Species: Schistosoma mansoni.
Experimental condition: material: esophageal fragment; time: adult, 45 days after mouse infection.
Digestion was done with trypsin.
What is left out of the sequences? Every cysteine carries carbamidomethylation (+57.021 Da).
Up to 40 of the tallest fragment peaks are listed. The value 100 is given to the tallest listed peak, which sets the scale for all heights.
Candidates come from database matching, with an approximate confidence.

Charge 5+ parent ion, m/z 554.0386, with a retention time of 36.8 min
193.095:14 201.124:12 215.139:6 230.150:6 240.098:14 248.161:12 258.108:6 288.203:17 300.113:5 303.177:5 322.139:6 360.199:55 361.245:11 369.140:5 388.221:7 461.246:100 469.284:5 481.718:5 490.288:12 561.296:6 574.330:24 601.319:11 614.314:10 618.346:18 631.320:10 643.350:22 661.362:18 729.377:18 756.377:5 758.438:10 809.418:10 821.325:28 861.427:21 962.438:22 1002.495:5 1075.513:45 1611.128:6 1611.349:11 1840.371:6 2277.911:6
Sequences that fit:
1. (+42.01)-MEQEHHTGHFACHSCDVSLTGQR (60%)
2. other (40%)
Neutral mass: 2765.157 Da
Interpreted peaks: 461.25: y(4)+; 360.20: y(3)+; 574.33: y(5)+; 643.35: y(6)-H2O+; 661.36: y(6)+; 303.18: y(2)+